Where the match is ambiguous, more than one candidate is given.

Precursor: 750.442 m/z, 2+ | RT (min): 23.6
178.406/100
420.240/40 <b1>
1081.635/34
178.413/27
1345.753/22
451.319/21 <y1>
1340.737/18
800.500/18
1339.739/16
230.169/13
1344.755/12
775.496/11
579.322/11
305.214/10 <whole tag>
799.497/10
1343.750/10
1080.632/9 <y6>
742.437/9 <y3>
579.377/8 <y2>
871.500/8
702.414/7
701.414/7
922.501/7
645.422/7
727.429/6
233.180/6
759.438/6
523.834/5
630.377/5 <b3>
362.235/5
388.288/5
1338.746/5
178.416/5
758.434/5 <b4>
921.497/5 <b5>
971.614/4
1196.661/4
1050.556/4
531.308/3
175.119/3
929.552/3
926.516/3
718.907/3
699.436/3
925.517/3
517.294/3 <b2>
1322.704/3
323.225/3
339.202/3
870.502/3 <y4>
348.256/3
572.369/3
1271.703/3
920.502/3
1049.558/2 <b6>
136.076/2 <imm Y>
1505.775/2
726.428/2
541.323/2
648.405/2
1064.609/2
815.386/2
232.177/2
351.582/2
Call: [TMTpro]-DPLQYQK[TMTpro], confident, 99%
Matched intensity: 21%
Bonds covered: 6 of 6
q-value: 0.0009
Protein's organism: Homo sapiens

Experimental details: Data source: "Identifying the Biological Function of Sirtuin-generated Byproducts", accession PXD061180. The sample was sourced from Homo sapiens. Cleavage enzyme: trypsin. The spectra come from Orbitrap Fusion Lumos, and fragmentation was by HCD.